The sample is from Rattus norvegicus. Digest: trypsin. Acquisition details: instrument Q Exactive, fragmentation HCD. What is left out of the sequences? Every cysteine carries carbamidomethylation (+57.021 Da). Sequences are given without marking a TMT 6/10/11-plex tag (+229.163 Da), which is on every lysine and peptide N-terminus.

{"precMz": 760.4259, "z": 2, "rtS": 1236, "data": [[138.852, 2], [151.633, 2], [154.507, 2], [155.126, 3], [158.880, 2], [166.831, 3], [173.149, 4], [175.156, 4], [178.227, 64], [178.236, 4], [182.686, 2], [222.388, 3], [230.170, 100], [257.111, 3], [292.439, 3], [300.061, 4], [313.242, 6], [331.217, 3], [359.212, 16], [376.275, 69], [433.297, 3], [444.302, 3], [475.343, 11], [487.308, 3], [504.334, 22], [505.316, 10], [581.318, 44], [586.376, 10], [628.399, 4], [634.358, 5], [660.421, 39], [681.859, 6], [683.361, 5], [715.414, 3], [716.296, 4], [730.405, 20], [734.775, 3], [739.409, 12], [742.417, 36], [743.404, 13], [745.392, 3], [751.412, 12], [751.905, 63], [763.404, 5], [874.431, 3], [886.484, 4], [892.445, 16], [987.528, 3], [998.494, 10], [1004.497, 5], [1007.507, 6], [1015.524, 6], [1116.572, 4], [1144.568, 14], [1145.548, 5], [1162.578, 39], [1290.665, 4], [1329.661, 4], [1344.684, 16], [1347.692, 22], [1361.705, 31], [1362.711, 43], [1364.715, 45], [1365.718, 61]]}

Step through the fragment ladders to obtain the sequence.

The precursor sits at m/z 760.4259 with charge 2+, so the neutral mass is 1518.837 Da.

y ions read from the C-terminal end; the starting point is water plus a proton (19.018):
y1 376.275: +357.257 = K(+229.16)
y2 505.316: +129.041 = E
y3 634.358: +129.042 = E
y4 763.404: +129.046 = E
y5 892.445: +129.041 = E
The last y ion falls 627.40 short of MH+, which corresponds to an unresolved gap

The b-ion series, read from the N-terminus, with a start of 1.007 (one proton):
b1 359.212: +358.205 = E with the terminal +229.16
b3 628.399: +269.187 = maybe L/I + R; order not shown
b5 886.484: +258.085 = perhaps E + E
b6 1015.524: +129.040 = E
b7 1144.568: +129.044 = E
Interval from the last b ion to the full peptide (MH+ less H2O): 357.27 = K(+229.16)

These steps get as far as E{269.187}EEEEK, leaving the gaps open.

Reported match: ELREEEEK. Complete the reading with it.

269.187 Da is LR, whose residues add up to 269.185.
The peptide's calculated mass is 1518.830 Da.

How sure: confident
Identified fragments:
  230.170 whole tag
  331.217 a1
  359.212 b1
  376.275 y1
  444.302 a2
  487.308 y2-H2O
  505.316 y2
  581.318 y7++
  628.399 b3
  634.358 y3
  745.392 y4-H2O
  751.412 parent-H2O++
  751.905 parent-NH3++
  763.404 y4
  874.431 y5-H2O
  886.484 b5
  892.445 y5
  987.528 a6
  998.494 b6-NH3
  1015.524 b6
  1116.572 a7
  1144.568 b7